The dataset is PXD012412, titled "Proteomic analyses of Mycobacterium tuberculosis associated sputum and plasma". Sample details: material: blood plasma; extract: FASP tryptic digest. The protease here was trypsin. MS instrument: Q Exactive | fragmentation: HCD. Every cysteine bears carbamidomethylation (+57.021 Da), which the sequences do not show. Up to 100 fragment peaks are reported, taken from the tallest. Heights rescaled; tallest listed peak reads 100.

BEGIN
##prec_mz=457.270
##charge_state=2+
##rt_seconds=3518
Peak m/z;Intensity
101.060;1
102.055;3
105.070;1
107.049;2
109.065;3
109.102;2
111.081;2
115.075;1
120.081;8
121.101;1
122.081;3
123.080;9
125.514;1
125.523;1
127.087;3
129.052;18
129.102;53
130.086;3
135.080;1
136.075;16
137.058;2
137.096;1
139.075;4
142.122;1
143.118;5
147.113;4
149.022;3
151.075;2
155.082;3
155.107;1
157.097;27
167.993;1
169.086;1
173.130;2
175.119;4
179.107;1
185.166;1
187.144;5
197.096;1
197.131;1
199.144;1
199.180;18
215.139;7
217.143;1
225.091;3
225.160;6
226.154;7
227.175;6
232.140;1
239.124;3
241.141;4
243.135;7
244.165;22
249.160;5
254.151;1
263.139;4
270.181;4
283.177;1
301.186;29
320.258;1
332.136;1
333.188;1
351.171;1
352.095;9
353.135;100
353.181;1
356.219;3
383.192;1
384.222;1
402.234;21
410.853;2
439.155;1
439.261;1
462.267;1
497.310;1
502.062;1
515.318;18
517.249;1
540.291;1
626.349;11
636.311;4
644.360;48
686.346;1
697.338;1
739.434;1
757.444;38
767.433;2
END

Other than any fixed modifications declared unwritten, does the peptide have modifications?
Affirmative: carbamylation on the N-terminus.

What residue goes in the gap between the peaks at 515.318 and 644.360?
The step is 129.042; glutamate (E) has residue mass 129.043 and matches it.

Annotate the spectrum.
mz,ion
147.113,y1
244.165,y2
301.186,y3
402.234,y4
515.318,y5
644.360,y6
757.444,y7
157.097,b1
270.181,b2
767.433,b7
130.086,y1-NH3
226.154,y2-H2O
283.177,y3-H2O
384.222,y4-H2O
497.310,y5-H2O
249.160,y5-H2O++
626.349,y6-H2O
739.434,y7-H2O
129.102,a1
127.087,int GP-CO
155.082,int GP
187.144,int LT-CO
215.139,int LT
243.135,int LE
356.219,int LEL
102.055,Imm-E

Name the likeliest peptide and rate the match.
(+43.01)-LLELTGPK
Conf.: fairly high

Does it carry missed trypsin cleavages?
No site was missed.

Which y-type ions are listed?
y1, y2, y3, y4, y5, y6 and y7.